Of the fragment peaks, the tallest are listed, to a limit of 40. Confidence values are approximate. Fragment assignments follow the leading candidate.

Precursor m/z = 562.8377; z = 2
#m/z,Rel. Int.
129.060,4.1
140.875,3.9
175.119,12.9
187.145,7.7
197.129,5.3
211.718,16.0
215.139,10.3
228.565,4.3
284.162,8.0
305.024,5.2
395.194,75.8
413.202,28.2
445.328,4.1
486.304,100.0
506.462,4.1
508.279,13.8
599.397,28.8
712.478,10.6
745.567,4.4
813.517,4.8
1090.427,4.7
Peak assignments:
175.12	y1
187.15	int(LT-CO)
197.13	int(LT-H2O)
215.14	int(LT)
284.16	a3
395.19	b4-H2O
413.20	b4
486.30	y4
508.28	b5-H2O
599.40	y5
712.48	y6
813.52	y7
Matches:
1. (pyro)-QSLTLIPTLR - very high
Calculated mass: 1123.6601 Da
Backbone bonds with an ion: 5 of 9
Protein: Proline--tRNA ligase (proS, O31755)
Residues: 3-12
Neutral mass: 1123.661 Da

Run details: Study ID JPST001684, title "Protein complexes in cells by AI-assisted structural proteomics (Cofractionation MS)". The sample was obtained from Bacillus subtilis subsp. subtilis str. 168. Sample details: strain: 168. Enzyme: trypsin. The measurements were made on Q Exactive.